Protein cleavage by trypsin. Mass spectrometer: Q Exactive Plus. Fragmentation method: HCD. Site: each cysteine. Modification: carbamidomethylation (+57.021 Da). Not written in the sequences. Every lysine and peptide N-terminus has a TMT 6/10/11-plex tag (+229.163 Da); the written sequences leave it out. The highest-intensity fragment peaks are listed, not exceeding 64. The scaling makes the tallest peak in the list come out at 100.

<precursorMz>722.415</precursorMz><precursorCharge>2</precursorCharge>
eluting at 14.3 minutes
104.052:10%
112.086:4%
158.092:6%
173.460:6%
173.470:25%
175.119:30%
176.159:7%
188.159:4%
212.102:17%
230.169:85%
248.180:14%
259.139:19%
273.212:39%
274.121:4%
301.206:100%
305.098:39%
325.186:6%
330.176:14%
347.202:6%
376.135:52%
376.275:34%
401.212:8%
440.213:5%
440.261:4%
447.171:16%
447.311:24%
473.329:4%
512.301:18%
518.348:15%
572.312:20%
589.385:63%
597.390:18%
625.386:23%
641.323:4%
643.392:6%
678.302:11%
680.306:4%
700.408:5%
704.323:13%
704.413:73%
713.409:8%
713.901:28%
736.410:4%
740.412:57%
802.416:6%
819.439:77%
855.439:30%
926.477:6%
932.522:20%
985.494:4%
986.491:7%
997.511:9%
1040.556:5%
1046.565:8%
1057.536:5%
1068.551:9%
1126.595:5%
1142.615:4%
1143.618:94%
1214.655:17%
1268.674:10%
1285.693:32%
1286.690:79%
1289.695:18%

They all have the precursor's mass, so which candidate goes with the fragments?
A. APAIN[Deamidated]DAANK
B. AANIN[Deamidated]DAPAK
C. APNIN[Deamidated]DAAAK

Answer C: APNIN[Deamidated]DAAAK.

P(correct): 99%
Annotation: 212.102 (PN internal); 230.169 (whole tag); 273.212 (a(1)); 301.206 (b(1)); 325.186 (PNI internal); 376.275 (y(1)); 440.213 (PNIN[Deamidated] internal); 447.311 (y(2)); 512.301 (b(3)); 518.348 (y(3)); 572.312 (y(9)(2+)); 589.385 (y(4)); 597.390 (a(4)); 625.386 (b(4)); 704.413 (y(5)); 713.409 (prec-H2O(2+)); 713.901 (prec-NH3(2+)); 740.412 (b(5)); 802.416 (y(6)-NH3); 819.439 (y(6)); 855.439 (b(6)); 926.477 (b(7)); 932.522 (y(7)); 997.511 (b(8)); 1040.556 (a(9)); 1046.565 (y(8)); 1068.551 (b(9)); 1126.595 (y(9)-NH3); 1143.618 (y(9))